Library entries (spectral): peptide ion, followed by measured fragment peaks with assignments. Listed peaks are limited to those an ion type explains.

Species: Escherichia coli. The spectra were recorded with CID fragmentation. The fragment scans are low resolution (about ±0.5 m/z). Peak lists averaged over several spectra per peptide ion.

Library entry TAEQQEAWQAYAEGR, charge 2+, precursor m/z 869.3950
- 361.30 = 99 [y3]
- 430.30 = 47 [b4]
- 432.20 = 312 [y4]
- 433.40 = 58 [y4 isotope]
- 540.20 = 48 [b5-H2O]
- 541.20 = 52 [b5-NH3]
- 558.20 = 59 [b5]
- 578.30 = 35 [y5-NH3]
- 595.30 = 462 [y5]
- 596.30 = 112 [y5 isotope]
- 666.30 = 631 [y6]
- 667.40 = 158 [y6 isotope]
- 669.30 = 94 [b6-H2O]
- 687.30 = 109 [b6]
- 688.30 = 42 [b6 isotope]
- 710.00 = 204 [y12-H2O++]
- 740.40 = 204 [b7-H2O]
- 741.50 = 85 [b7-H2O isotope]
- 758.30 = 188 [b7]
- 777.30 = 104 [y7-NH3]
- 794.40 = 860 [y7]
- 795.40 = 224 [y7 isotope]
- 926.40 = 128 [b8-H2O]
- 944.40 = 235 [b8]
- 945.40 = 138 [b8 isotope]
- 963.50 = 56 [y8-NH3]
- 980.50 = 1000 [y8]
- 981.40 = 360 [y8 isotope]
- 1051.40 = 598 [y9]
- 1052.40 = 244 [y9 isotope]
- 1054.40 = 50 [b9-H2O]
- 1055.50 = 73 [b9-NH3]
- 1072.50 = 184 [b9]
- 1073.50 = 65 [b9 isotope]
- 1125.50 = 83 [b10-H2O]
- 1143.50 = 251 [b10]
- 1144.60 = 123 [b10 isotope]
- 1180.40 = 432 [y10]
- 1181.40 = 264 [y10 isotope]
- 1288.60 = 69 [b11-H2O]
- 1291.50 = 69 [y11-NH3]
- 1308.50 = 175 [y11]
- 1309.50 = 135 [y11 isotope]
- 1359.60 = 37 [b12-H2O]
- 1377.50 = 99 [b12]
- 1378.50 = 88 [b12 isotope]
- 1436.60 = 56 [y12]
- 1506.60 = 115 [b13]
Assignment confidence: secure, 99%

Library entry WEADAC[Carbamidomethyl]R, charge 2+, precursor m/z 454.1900
- 175.00 = 43 [y1]
- 316.00 = 375 [b2]
- 335.30 = 107 [y2]
- 387.20 = 69 [b3]
- 406.30 = 163 [y3]
- 407.20 = 25 [y3 isotope]
- 502.20 = 32 [b4]
- 521.20 = 181 [y4]
- 522.20 = 35 [y4 isotope]
- 573.10 = 23 [b5]
- 592.20 = 1000 [y5]
- 593.20 = 191 [y5 isotope]
- 703.30 = 84 [y6-H2O]
- 721.30 = 100 [y6]
- 722.30 = 36 [y6 isotope]
Assignment confidence: secure, 99%